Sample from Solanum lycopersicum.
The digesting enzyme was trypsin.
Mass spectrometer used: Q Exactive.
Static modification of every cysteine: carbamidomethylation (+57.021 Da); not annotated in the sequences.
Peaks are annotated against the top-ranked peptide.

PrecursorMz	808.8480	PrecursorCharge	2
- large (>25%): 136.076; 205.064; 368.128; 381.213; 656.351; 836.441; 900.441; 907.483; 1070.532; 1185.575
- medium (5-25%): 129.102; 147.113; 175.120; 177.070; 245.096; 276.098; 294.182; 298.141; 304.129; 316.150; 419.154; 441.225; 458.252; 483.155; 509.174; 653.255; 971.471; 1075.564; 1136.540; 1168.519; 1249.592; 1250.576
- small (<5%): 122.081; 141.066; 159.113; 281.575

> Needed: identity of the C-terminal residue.
R (arginine).

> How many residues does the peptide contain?
The peptide is 13 residues long.

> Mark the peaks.
y7-CH4SO = 836.441 | y7 = 900.441 | y8-CH4SO = 907.483 | imm. Y = 136.076 | y5 = 656.351 | y10-CH4SO = 1185.575 | b3 = 368.128 | b2 = 205.064 | b4 = 483.155 | y8 = 971.471 | y3 = 458.252 | b4-CH4SO = 419.154 | y1 = 175.120 | int PM[Oxidation] = 245.096 | b6-CH4SO = 653.255 | b3-CH4SO = 304.129 | a2 = 177.070 | y3-NH3 = 441.225 | b2-CH4SO = 141.066

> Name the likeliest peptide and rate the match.
M[Oxidation]GYDYAPM[Oxidation]PTPWR
Confidence in the match: 99%
Also possible: none